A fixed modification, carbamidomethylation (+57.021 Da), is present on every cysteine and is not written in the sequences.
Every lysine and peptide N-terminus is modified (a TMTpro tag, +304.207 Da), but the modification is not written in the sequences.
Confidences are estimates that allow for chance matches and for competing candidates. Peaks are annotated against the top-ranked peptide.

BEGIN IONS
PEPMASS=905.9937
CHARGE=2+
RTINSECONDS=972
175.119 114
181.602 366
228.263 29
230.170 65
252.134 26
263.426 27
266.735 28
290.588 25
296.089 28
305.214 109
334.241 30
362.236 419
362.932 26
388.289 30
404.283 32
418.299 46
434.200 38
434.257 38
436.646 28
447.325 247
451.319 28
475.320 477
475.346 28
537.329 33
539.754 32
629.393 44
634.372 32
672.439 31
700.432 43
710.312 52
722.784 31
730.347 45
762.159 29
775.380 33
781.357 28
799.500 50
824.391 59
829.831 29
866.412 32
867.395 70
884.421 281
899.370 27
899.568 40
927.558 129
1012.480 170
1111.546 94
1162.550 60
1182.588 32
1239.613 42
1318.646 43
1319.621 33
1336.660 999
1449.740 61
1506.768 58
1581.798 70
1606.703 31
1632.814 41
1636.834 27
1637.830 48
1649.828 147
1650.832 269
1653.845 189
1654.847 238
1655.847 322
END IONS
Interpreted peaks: 175.119 -> y(1), 252.134 -> internal PGP, 305.214 -> tag ion, 334.241 -> a(1), 362.236 -> b(1), 434.200 -> y(4), 447.325 -> a(2), 475.320 -> b(2), 629.393 -> b(4), 672.439 -> a(5), 700.432 -> b(5), 730.347 -> y(8), 799.500 -> b(6), 866.412 -> y(10)-H2O, 867.395 -> y(10)-NH3, 884.421 -> y(10), 899.568 -> a(8), 927.558 -> b(8), 1012.480 -> y(12), 1111.546 -> y(13), 1182.588 -> y(14), 1239.613 -> y(15), 1318.646 -> y(16)-H2O, 1336.660 -> y(16), 1449.740 -> y(17)
Peptide: GIPGAVGAPGPAGASGDR
Confidence in the match: 99%
Calculated mass: 1809.9658 Da; Bonds covered: 10 of 17; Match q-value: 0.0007; Precursor neutral mass: 1809.973 Da; Residues whose order the peaks leave open: G7-A8, P9-G10, P11-A14, S15-D17

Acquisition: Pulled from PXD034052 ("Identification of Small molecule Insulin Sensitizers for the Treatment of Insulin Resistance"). Species sampled: Mus musculus. Experimental condition: multiplex: pooled TMTpro-16plex channels of mixed experimental conditions. The protease here was trypsin. Run on Orbitrap Eclipse, fragmented with HCD.